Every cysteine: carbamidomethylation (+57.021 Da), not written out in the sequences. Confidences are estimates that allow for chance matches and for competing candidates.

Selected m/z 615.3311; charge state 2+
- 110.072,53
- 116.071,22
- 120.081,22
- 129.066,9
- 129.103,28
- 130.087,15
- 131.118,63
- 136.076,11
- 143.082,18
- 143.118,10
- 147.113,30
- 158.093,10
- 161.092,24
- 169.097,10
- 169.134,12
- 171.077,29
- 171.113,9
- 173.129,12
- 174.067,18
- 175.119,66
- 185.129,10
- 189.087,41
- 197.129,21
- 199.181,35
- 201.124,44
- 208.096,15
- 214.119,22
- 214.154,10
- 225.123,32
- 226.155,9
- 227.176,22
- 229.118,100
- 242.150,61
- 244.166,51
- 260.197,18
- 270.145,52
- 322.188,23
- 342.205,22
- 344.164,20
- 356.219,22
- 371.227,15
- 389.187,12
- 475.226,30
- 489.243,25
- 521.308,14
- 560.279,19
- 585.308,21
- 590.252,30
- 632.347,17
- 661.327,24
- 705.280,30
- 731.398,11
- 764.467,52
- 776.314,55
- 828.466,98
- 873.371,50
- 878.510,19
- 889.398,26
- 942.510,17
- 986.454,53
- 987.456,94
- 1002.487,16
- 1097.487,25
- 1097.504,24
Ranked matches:
- STVNPVM[+15.9949]LQPK - 99%
Modified residues: oxidation on M7
Molecular formula: C53H92N14O17S
Theoretical neutral mass: 1228.6486 Da
Precursor mass error: -0.7 ppm
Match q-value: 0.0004
Order not shown by the fragments: S1-T2, P5-V6, M7-Q9
Fragment annotation:
- y(1)-18, 129.10
- y(1)-17, 130.09
- y(1), 147.11
- a(2), 161.09
- b(2)-18, 171.08
- b(2), 189.09
- y(2)-18, 226.16
- y(2), 244.17
- b(3)-18, 270.15
- internal PVM[+15.9949], 344.16
- internal M[+15.9949]LQ, 389.19
- internal PVM[+15.9949]LQ, 585.31
- y(5), 632.35
- y(7)-64, 764.47
- y(7), 828.47
- y(8)-64, 878.51
- y(8), 942.51

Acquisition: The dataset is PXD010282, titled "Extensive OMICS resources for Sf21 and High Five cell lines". The study's record names Spodoptera frugiperda and Trichoplusia ni. Digestion protease: trypsin. Fragment peaks have been charge-reduced to 1+ wherever their charge could be determined.